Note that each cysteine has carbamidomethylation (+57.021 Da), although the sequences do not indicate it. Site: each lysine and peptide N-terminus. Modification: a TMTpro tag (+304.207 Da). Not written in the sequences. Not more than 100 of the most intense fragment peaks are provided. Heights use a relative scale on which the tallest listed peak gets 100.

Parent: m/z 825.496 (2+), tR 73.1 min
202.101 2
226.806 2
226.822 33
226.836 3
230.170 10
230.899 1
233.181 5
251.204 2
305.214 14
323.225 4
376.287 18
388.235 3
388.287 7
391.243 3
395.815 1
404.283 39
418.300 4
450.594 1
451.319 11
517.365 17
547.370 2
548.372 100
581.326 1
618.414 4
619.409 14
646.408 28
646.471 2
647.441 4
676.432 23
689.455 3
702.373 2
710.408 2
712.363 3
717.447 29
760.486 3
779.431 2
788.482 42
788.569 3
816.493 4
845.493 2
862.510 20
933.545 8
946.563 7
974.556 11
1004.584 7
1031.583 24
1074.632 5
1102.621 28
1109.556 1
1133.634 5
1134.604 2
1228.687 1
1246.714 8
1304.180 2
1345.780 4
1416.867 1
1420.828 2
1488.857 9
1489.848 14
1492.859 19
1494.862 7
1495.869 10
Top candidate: VIEAAWGAPK
ID confidence: confident, 99%
Lower-ranked matches: none found
Modifications: only the fixed ones
Share of listed intensity explained: 73%
Bonds covered: 9 of 9
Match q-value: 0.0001
Peak assignments:
548.372  y(2)
788.482  b(5)
404.283  b(1)
717.447  b(4)
646.408  b(3)
1102.621  b(8)
1031.583  b(7)
676.432  y(4)
862.510  y(5)
376.287  a(1)
517.365  b(2)
305.214  whole tag
619.409  y(3)
974.556  b(6)
451.319  y(1)
933.545  y(6)
1246.714  y(9)
1004.584  y(7)
946.563  a(6)
1133.634  y(8)
1074.632  a(8)
618.414  a(3)
816.493  precursor-H2O^2
689.455  a(4)
760.486  a(5)

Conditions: Digested with trypsin. MS instrument: Orbitrap Fusion Lumos.